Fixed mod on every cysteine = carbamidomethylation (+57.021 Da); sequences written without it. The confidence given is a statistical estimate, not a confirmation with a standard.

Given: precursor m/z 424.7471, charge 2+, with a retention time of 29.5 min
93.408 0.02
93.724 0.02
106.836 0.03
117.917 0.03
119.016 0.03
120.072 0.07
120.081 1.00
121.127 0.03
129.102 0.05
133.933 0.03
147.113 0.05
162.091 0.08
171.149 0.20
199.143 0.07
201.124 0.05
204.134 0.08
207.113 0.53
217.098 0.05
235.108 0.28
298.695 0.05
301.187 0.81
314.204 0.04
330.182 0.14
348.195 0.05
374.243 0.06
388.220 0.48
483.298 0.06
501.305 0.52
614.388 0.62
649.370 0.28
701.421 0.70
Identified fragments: y1 +K 147.113 | y2 +G 204.134 | y3 +P 301.187 | y4 +S 388.220 | y5 +L 501.305 | y6 +I 614.388 | y7 +S 701.421 | b2 +FS 235.108 | b3 +I 348.195 | y1-H2O 129.102 | y5-H2O 483.298 | y6-H2O²⁺ 298.695 | b2-H2O 217.098 | b3-H2O 330.182 | a2 207.113 | internal SI 201.124 | immonium F 120.081
First choice: FSILSPGK
Posterior probability: 99%
Precursor error: -0.8 ppm; Explained intensity: 85%; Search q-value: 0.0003; Protein match: Aspartyl/asparaginyl beta-hydroxylase (FEAC_21390, A0A0D8FS92); Position in protein: 149-156; Species: Ferrimicrobium acidiphilum; Observed mass: 847.480 Da; Termini: one end was not made by the enzyme; Residues whose order the peaks leave open: none

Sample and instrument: Biological source: Ferrimicrobium acidiphilum DSM 19497. Cells lysed in 1% SDS with sonication, reduced with TCEP, alkylated with iodoacetamide, chloroform-methanol precipitated, trypsin digested, SepPak cleaned, basic reverse phase fractionated into 12 fractions; nano C18 LC on Orbitrap Fusion, DDA HCD. Conditions of this sample: strain: DSM 19497; material: cells. Proteins were proteolysed with trypsin. The spectra come from Orbitrap Fusion, and fragmentation was by HCD.